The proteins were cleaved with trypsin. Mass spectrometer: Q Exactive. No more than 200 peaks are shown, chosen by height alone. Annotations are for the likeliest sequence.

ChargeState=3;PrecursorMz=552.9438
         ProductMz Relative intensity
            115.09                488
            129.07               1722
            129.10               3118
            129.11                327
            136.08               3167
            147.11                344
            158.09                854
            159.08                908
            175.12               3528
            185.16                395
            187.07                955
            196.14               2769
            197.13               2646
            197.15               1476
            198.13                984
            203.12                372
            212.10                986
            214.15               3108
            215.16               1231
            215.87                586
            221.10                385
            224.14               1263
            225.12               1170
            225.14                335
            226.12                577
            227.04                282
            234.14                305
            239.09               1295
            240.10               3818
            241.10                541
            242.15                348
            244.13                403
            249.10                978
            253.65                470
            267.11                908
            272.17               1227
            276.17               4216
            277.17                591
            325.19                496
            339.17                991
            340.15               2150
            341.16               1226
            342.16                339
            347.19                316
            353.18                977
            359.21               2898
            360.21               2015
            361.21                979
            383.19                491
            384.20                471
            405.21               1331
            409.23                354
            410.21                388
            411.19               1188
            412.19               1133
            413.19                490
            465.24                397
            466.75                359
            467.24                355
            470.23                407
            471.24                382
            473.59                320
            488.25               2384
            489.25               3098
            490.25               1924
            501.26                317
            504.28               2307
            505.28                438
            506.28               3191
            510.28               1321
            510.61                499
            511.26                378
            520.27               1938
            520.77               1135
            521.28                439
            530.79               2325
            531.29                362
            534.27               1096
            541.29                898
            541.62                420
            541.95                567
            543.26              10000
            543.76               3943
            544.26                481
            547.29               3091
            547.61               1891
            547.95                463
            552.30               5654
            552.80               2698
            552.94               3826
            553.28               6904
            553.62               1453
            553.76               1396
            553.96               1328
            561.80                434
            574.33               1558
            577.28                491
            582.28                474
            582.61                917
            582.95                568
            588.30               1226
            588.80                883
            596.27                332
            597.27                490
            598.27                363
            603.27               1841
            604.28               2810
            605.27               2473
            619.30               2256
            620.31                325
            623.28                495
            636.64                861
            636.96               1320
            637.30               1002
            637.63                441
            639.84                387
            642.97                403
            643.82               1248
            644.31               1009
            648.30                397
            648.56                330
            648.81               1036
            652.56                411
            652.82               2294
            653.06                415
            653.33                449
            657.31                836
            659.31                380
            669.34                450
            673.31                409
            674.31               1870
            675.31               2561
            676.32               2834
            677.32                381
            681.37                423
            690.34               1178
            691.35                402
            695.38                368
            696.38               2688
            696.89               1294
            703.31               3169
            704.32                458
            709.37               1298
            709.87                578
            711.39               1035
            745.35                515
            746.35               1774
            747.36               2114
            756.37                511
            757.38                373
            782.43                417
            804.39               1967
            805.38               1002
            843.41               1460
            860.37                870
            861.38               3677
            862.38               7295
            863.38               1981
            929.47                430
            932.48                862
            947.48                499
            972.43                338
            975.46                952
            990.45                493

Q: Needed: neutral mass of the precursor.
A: Using (m/z − 1.00728) × 3, the mass is 1655.810 Da.

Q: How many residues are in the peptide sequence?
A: It has 14 residues.

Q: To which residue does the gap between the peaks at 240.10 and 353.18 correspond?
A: Subtraction gives 113.08, which matches the residue mass of leucine or isoleucine (L/I) (113.08).

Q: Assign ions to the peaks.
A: {"175.12": "y_1 +R", "276.17": "y_2 +T", "405.21": "y_3 +E", "504.28": "y_4 +V", "619.30": "y_5 +D", "690.34": "y_6 +A", "804.39": "y_7 +N", "932.48": "y_8 +K", "466.75": "y_8^2+", "530.79": "y_9^2+ +K", "588.30": "y_10^2+ +D", "652.82": "y_11^2+ +E", "709.37": "y_12^2+ +L", "240.10": "b_2 +[Gln->pyro-Glu]-QQ", "353.18": "b_3 +L", "577.28": "b_10^2+", "158.09": "y_1-17", "244.13": "y_4-17^2+", "673.31": "y_6-17", "643.82": "y_11-18^2+", "511.26": "b_9-17^2+", "212.10": "a_2", "325.19": "a_3", "552.94": "precursor^3+", "129.11": "R immonium", "277.17": "y_2 iso1", "505.28": "y_4 iso1", "531.29": "y_9^2+ iso1", "553.28": "precursor^3+ iso1", "588.80": "y_10^2+ iso1", "620.31": "y_5 iso1", "691.35": "y_6 iso1", "709.87": "y_12^2+ iso1", "805.38": "y_7 iso1"}

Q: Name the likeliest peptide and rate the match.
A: [Gln->pyro-Glu]-QQLEDKKNADVETR (confident, 99%)
Probable second peptide in the scan: RESESGGLSSYPHPR/3 at m/z 553.60, with y_2 272.17, y_3 409.23, y_4 506.28, y_7 843.41, b_10 990.45